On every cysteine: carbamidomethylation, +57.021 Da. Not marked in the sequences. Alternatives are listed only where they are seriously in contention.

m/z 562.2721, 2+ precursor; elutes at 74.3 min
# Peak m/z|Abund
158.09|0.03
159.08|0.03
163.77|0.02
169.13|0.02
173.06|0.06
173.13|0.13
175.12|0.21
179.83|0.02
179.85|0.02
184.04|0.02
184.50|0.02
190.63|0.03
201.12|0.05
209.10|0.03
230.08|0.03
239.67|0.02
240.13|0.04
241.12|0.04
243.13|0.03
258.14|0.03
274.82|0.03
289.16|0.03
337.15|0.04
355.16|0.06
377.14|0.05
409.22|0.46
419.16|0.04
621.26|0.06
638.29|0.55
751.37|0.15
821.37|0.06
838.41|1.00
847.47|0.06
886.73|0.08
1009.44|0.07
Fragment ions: y1-NH3 (158.09) | b2 (173.06) | internal LS-CO (173.13) | y1 (175.12) | internal LS (201.12) | internal ND (230.08) | a3 (258.14) | b4-H2O (355.16) | internal NDF (377.14) | y3 (409.22) | y5-NH3 (621.26) | y5 (638.29) | y6 (751.37) | y7 (838.41)
Sequences that fit:
- DGLSINDFSR (99%)
Formula: C47H74N14O18; Neutral mass: 1122.530 Da; Order not shown by the fragments: D1-G2, N6-D7, F8-S9

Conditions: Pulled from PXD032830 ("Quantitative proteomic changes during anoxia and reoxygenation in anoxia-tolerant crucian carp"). Sample details: organism: Carassius carassius. Digestion protease: trypsin. Acquisition was done on Q Exactive.